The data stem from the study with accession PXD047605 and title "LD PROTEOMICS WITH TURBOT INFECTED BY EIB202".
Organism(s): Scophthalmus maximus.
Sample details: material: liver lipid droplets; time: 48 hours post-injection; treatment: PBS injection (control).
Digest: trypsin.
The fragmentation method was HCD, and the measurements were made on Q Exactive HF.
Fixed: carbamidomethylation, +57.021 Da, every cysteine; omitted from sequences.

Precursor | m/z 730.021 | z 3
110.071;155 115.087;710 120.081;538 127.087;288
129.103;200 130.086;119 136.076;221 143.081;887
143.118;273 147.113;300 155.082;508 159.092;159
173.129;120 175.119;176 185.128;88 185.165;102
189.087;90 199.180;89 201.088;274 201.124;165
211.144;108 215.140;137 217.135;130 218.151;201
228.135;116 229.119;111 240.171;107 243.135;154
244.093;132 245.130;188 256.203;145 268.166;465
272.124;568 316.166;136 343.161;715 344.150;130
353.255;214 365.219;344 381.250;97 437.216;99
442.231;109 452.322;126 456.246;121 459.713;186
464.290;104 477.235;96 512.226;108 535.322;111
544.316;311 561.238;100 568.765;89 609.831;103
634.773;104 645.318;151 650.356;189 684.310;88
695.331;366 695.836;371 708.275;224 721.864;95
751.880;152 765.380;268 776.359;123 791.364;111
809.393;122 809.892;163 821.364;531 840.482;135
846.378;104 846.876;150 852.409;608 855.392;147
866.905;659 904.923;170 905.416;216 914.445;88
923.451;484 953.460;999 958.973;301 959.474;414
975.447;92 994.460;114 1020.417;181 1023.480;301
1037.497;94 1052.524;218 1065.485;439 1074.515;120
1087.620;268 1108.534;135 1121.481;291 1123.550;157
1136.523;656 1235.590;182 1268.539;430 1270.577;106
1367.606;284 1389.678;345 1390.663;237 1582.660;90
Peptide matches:
  AAEAIDDIPFAVTSDDAVFAK, carrying a sodium ion in place of a proton (+21.982 Da) at an undetermined site, highly likely, 90%
Measured neutral mass: 2187.041 Da
Matched peaks:
y9	953.460
b2	143.081
b4	343.161
a2	115.087
y16(2+)	866.905
b11	1136.523
y8	852.409
b3	272.124
imm. F	120.081
b8	821.364
y17(2+)	923.451
y5(2+)	268.166
b10	1065.485
y18(2+)+i	959.474
y3	365.219
y18(2+)	958.973
y19(2+)	1023.480
y1	147.113
internal AE	201.088
y7	765.380
b7	708.275
y10	1052.524
y2	218.151
y1-H2O	129.103
y6	650.356
internal PF	245.130
b12	1235.590
y2-NH3	201.124
y15(2+)+i	809.892
y11	1123.550
internal PFA	316.166
a11	1108.534
internal PF-CO	217.135
y15(2+)	809.393
b5	456.246
y1-NH3	130.086
y5	535.322
internal ID	229.119
internal IP	211.144
y4	464.290
y9(2+)	477.235
a10	1037.497
internal TS	189.087
y17-H2O(2+)	914.445
internal AI	185.128